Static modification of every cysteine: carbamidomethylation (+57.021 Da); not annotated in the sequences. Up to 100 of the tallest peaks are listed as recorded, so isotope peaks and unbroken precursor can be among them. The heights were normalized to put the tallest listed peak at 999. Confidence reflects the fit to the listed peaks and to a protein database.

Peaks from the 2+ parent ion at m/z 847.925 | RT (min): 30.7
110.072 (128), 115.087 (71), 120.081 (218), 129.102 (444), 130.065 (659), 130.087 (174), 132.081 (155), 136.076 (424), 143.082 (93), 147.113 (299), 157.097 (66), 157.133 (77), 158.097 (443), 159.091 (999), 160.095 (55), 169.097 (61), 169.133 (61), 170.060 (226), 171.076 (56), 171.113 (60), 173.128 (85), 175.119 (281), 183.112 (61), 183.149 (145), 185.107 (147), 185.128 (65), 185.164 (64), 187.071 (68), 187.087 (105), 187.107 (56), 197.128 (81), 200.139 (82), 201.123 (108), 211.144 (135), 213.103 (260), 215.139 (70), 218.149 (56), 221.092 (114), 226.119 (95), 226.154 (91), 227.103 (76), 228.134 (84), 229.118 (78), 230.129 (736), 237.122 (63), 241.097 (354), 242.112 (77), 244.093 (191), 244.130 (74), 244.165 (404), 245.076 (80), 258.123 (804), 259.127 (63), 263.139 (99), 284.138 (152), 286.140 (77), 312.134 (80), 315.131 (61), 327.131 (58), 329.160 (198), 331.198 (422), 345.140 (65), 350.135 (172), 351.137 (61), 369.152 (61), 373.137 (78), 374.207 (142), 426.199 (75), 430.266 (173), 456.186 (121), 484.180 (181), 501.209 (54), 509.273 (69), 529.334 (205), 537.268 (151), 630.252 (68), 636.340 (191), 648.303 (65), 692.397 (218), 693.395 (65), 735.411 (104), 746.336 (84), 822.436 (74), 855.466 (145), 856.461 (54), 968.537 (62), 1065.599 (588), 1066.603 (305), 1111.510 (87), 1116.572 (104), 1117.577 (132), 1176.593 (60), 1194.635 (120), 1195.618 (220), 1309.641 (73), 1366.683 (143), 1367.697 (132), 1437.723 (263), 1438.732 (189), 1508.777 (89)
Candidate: WAAGDEPLYYVVSPK (firm)
PTMs: none
Calculated monoisotopic mass: 1693.8352 Da
Share of listed intensity explained: 59%
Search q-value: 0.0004
Order not fixed by the main ion series: W1-A2, G4-D5
Annotated peaks:
| m/z | ion |
|---|---|
| 115.087 | AA-CO internal |
| 129.102 | y1-H2O |
| 130.087 | y1-NH3 |
| 136.076 | imm(Y) |
| 143.082 | AA internal |
| 147.113 | y1 |
| 159.091 | imm(W) |
| 160.095 | imm(W) isotope |
| 169.097 | VS-H2O internal |
| 183.149 | PL-CO internal |
| 187.107 | VS internal |
| 211.144 | PL internal |
| 226.154 | y2-H2O |
| 227.103 | EP internal |
| 230.129 | a2 |
| 244.093 | AGD internal |
| 244.165 | y2 |
| 245.076 | DE internal |
| 258.123 | b2 |
| 259.127 | b2 isotope |
| 263.139 | YV internal |
| 315.131 | AAGD internal |
| 327.131 | YY internal |
| 329.160 | b3 |
| 331.198 | y3 |
| 373.137 | AGDE internal |
| 374.207 | PLY internal |
| 426.199 | YYV internal |
| 430.266 | y4 |
| 501.209 | b5 |
| 529.334 | y5 |
| 537.268 | PLYY internal |
| 630.252 | b6 |
| 636.340 | PLYYV internal |
| 692.397 | y6 |
| 693.395 | y6 isotope |
| 735.411 | PLYYVV internal |
| 855.466 | y7 |
| 968.537 | y8 |
| 1065.599 | y9 |
| 1066.603 | y9 isotope |
| 1194.635 | y10 |
| 1366.683 | y12 |
| 1367.697 | y12 isotope |
| 1437.723 | y13 |
| 1438.732 | y13 isotope |

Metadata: The digestion used trypsin. Acquired on Q Exactive.